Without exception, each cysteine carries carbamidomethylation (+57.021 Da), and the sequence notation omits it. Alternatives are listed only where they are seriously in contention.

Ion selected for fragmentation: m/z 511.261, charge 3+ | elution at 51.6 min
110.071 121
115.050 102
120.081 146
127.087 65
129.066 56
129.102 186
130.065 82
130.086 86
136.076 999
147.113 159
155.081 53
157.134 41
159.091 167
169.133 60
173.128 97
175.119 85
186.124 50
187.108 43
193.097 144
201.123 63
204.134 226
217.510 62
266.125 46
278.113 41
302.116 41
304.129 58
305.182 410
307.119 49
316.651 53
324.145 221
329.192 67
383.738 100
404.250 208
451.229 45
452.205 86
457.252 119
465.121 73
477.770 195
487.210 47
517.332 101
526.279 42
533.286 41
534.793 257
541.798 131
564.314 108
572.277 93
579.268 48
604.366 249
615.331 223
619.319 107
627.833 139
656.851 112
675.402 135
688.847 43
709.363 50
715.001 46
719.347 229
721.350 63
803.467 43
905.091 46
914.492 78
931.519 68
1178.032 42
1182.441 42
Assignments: 147.113 is y1+ +K, 204.134 is y2+ +G, 305.182 is y3+ +T, 404.250 is y4+ +V, 517.332 is y5+ +L, 604.366 is y6+ +S, 675.402 is y7+ +A, 803.467 is y8+ +Q, 931.519 is y9+ +Q, 534.793 is y10++ +H, 627.833 is y11++ +W, 709.363 is y12++ +Y, 115.050 is b2+ +GG, 278.113 is b3+ +Y, 129.102 is y1-H2O+, 130.086 is y1-NH3+, 186.124 is y2-H2O+, 187.108 is y2-NH3+, 914.492 is y9-NH3+, 526.279 is y10-NH3++, 619.319 is y11-NH3++, 173.128 is int(SL-CO), 201.123 is int(SL), 266.125 is int(HQ), 324.145 is int(WH), 452.205 is int(WHQ), 487.210 is int(YWH), 110.071 is immonium H, 136.076 is immonium Y, 159.091 is immonium W
Candidate: GGYWHQQASLVTGK
Certainty: confident, 99%
Modifications: none | Chemical formula: C69H102N20O20 | Theoretical neutral mass: 1530.7579 Da | Cleavages seen: 12 of 13 | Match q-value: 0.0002

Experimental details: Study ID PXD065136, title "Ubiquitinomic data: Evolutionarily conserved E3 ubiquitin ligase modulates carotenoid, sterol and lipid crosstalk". Organism: Phaffia rhodozyma. The sample: strain: CBS 6938; genotype: wild type; material: cells; time: 12 h culture; extract: K-ε-GG ubiquitin remnant peptide enrichment. For digestion, trypsin was used. Spectra were recorded on Q Exactive HF-X using HCD fragmentation.